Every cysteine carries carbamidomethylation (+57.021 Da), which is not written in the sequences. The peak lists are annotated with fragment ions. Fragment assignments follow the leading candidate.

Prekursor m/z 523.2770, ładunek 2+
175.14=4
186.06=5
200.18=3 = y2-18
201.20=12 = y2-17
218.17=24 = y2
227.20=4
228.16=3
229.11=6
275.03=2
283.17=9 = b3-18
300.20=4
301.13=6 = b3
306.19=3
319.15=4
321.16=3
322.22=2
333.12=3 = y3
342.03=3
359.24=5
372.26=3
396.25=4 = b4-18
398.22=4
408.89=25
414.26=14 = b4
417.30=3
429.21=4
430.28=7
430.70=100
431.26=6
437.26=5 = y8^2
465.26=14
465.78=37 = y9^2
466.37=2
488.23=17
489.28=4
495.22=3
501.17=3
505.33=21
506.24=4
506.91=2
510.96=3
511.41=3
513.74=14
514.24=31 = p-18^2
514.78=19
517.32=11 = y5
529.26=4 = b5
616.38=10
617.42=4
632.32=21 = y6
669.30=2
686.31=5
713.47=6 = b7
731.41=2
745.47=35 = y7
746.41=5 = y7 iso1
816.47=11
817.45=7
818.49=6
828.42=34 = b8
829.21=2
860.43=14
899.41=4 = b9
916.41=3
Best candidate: DGKIDLADAK - 99%
Mods: none | Chemical formula: C44H76N12O17 | Monoisotopic mass: 1044.5451 Da | Bonds covered: 8 of 9 | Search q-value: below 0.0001 | Protein: Uncharacterized protein (AB1Y20_011272, A0AB34INT6) | Protein's organism: Prymnesium parvum

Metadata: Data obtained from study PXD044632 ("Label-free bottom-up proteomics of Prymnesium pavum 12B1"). The analysed material came from Prymnesium parvum. Digested with trypsin. Acquisition details: instrument Orbitrap Fusion, fragmentation CID. Expect fragment mass errors of up to 0.5 m/z.